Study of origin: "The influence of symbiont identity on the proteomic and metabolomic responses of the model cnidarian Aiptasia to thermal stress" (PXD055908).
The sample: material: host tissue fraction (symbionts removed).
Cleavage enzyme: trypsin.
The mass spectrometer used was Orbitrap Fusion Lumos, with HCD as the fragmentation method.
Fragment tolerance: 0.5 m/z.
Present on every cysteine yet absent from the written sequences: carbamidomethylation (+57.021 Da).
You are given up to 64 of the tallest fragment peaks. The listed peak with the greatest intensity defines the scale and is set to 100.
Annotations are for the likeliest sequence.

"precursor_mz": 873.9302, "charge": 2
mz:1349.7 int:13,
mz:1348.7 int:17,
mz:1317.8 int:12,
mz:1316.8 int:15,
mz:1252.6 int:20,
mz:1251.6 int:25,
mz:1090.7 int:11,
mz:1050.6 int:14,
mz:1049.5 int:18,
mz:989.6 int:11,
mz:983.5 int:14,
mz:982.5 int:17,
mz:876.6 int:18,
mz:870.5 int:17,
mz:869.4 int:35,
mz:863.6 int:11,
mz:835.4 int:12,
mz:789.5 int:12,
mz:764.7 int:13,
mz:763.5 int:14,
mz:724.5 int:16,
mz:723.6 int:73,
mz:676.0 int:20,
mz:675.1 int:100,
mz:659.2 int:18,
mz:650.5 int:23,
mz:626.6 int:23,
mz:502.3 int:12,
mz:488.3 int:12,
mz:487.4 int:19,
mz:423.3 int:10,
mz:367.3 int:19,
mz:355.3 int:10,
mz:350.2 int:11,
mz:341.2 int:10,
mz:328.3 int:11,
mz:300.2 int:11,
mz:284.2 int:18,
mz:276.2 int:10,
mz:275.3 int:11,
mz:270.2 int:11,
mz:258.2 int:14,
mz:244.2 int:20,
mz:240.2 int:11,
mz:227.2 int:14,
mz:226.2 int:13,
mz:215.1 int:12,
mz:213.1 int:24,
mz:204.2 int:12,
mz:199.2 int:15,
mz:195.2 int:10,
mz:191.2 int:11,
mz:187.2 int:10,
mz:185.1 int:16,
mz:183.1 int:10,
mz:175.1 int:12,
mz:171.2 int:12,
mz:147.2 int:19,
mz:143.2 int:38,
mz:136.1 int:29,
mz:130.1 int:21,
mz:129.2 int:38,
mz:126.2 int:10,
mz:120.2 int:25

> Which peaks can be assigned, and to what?
147.2 y1 +K
204.2 y2 +G
367.3 y3 +Y
869.4 y7
982.5 y8 +I
1348.7 y12
675.1 y12^2
723.6 y13^2 +P
650.5 b7
129.2 y1-H2O
187.2 y2-NH3
171.2 b2-H2O
284.2 b3-H2O
1251.6 y11 or b12
120.2 immonium F
136.1 immonium Y
870.5 y7 iso1
1349.7 y12 iso1

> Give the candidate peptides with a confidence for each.
TSLPPPGDIPFEEYGK
Est. probability: 99%
Alternative assignments: none